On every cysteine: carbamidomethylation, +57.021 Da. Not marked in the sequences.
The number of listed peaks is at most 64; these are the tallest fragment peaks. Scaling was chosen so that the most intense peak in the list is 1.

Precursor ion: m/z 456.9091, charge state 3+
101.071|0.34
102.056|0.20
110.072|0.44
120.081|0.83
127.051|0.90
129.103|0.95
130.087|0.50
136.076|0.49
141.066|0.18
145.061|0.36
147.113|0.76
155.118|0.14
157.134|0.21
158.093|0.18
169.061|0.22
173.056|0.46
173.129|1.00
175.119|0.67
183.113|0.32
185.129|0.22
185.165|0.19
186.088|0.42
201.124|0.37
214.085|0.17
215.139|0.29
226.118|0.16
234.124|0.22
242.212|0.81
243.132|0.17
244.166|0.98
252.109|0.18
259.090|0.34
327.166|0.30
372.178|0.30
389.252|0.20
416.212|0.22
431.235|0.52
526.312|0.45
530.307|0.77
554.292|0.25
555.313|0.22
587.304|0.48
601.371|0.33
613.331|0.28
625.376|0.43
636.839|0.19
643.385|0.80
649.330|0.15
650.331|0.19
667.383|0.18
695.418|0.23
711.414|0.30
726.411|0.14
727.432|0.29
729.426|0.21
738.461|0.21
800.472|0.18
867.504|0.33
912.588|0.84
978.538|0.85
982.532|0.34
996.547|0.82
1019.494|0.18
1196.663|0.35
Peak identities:
102.06  E immonium
110.07  H immonium
129.10  y1-H2O+
130.09  y1-NH3+
145.06  a2+
147.11  y1+
173.06  b2+
372.18  internal LEE
389.25  y3+
526.31  y4+
555.31  y9++
625.38  y5+
738.46  y6+
867.50  y7+
978.54  y8-H2O+
996.55  y8+
1196.66  y10+
Rank 1: GDSLEELVHNKK (99%)
Chemical formula: C58H97N17O21 | Calculated mass: 1367.7045 Da | Error: +0.7 ppm | Explained intensity: 31% | Backbone bonds with an ion: 9 of 11 | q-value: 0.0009 | Source protein: AMP-dependent synthetase/ligase domain-containing protein (SMACR_01764, A0A8S9A0U6) | Location: 627-638 | Precursor neutral mass: 1367.705 Da

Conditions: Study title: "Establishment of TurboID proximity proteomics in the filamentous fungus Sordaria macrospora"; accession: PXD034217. The analysed material came from Sordaria macrospora. Sample conditions: material: mycelium; medium: Sordaria Westergaard's medium with 50 nM biotin and 40 mg/L arginine; time: 4 days growth; treatment: biotin boost 10 µM, 30 min; extract: biotin affinity purification (Strep-Tactin). The enzyme used for digestion was trypsin. The mass spectrometer used for acquisition was Q Exactive HF. Charge deconvolution was applied to those fragments whose charge was readable.